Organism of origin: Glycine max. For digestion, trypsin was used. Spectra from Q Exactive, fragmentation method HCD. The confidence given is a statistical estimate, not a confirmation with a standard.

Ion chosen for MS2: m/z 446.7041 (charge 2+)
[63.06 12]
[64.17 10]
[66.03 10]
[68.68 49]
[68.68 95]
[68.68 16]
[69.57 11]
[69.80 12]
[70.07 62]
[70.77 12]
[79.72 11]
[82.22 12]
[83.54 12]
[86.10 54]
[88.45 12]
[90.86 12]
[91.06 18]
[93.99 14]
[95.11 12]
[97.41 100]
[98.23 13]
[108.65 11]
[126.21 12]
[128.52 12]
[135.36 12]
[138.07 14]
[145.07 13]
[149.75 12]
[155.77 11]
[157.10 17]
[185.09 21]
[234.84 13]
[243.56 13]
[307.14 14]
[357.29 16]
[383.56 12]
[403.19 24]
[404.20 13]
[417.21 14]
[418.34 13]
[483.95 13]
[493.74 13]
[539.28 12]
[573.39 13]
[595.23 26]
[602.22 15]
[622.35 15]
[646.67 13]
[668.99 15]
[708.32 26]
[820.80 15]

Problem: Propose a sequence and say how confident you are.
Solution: SPIC[Carbamidomethyl]QC[Carbamidomethyl]K
Estimated confidence: very strong, 98%
Other candidates: none in contention

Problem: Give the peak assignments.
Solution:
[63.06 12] [unassigned]
[64.17 10] [unassigned]
[66.03 10] [unassigned]
[68.68 49] [unassigned]
[68.68 95] [unassigned]
[68.68 16] [unassigned]
[69.57 11] [unassigned]
[69.80 12] [unassigned]
[70.07 62] [immonium P]
[70.77 12] [unassigned]
[79.72 11] [unassigned]
[82.22 12] [unassigned]
[83.54 12] [unassigned]
[86.10 54] [immonium L/I]
[88.45 12] [unassigned]
[90.86 12] [unassigned]
[91.06 18] [unassigned]
[93.99 14] [unassigned]
[95.11 12] [unassigned]
[97.41 100] [unassigned]
[98.23 13] [unassigned]
[108.65 11] [unassigned]
[126.21 12] [unassigned]
[128.52 12] [unassigned]
[135.36 12] [unassigned]
[138.07 14] [unassigned]
[145.07 13] [unassigned]
[149.75 12] [unassigned]
[155.77 11] [unassigned]
[157.10 17] [a2]
[185.09 21] [b2]
[234.84 13] [unassigned]
[243.56 13] [unassigned]
[307.14 14] [y2]
[357.29 16] [unassigned]
[383.56 12] [unassigned]
[403.19 24] [y6 2+]
[404.20 13] [unassigned]
[417.21 14] [unassigned]
[418.34 13] [unassigned]
[483.95 13] [unassigned]
[493.74 13] [unassigned]
[539.28 12] [unassigned]
[573.39 13] [unassigned]
[595.23 26] [y4]
[602.22 15] [unassigned]
[622.35 15] [unassigned]
[646.67 13] [unassigned]
[668.99 15] [unassigned]
[708.32 26] [y5]
[820.80 15] [unassigned]

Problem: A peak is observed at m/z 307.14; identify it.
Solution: That peak, m/z 307.14, is y2: the last 2 residues (CK), charge 1+.

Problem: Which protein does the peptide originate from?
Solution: Napin-type 2S albumin 1 (LOC547892, Q9ZNZ4), residues 103 to 109; number of other genes with the same peptide: 1.

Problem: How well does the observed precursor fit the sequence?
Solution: The calculated m/z equals 446.7044; accordingly, the error equals -0.7 ppm.

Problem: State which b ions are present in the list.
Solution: b2.